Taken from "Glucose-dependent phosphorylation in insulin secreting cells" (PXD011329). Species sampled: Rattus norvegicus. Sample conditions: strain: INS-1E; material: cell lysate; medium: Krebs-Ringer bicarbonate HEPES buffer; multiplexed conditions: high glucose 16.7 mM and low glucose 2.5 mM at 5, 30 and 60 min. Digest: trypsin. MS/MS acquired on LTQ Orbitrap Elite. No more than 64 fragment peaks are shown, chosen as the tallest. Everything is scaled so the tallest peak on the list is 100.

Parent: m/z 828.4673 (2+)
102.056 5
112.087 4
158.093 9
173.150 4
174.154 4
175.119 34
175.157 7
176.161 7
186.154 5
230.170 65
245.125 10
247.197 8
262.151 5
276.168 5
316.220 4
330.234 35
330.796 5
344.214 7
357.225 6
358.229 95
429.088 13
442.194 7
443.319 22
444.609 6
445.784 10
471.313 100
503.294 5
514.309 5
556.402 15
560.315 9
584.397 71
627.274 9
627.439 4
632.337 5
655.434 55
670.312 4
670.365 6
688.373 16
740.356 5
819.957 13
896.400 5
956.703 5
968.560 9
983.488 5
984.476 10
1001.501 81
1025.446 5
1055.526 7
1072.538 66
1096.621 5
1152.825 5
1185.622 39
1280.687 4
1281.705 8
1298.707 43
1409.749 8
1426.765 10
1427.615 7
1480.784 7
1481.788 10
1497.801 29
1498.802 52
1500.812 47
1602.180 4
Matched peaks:
- 175.12: y1 +R
- 262.15: y2 +S
- 503.29: y5 +GAL
- 560.32: y6 +G
- 688.37: y7 +Q
- 1001.50: y10 +PSE
- 1072.54: y11 +A
- 1185.62: y12 +I
- 1298.71: y13 +L
- 358.23: b1 +[TMT6plex]-Q
- 471.31: b2 +L
- 584.40: b3 +I
- 655.43: b4 +A
- 968.56: b7 +PSE
- 1096.62: b8 +Q
- 1281.71: b11 +GGA
- 158.09: y1-NH3
- 245.13: y2-NH3
- 357.23: y3-H2O
- 670.37: y7-H2O
- 983.49: y10-H2O
- 984.48: y10-NH3
- 1280.69: y13-H2O
- 330.23: a1
- 443.32: a2
- 556.40: a3
- 627.44: a4
- 819.96: p-NH3^2
- 442.19: PSEQ internal
- 102.06: imm(E)
- 112.09: imm(R-NH3)
- 230.17: cleaved tag
Sequences that fit:
1. [TMT6plex]-QLIAPSEQGGALSR 99%
Chemical formula: C68[13C]4H123N20[15N]O23; Mass error: -0.3 ppm; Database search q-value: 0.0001; From protein: AP-3 complex subunit beta (Ap3b2, A0ABK0LE23); Taxon: Rattus norvegicus; Measured neutral mass: 1654.920 Da; Residues whose order the peaks leave open: P5-E7, G10-A11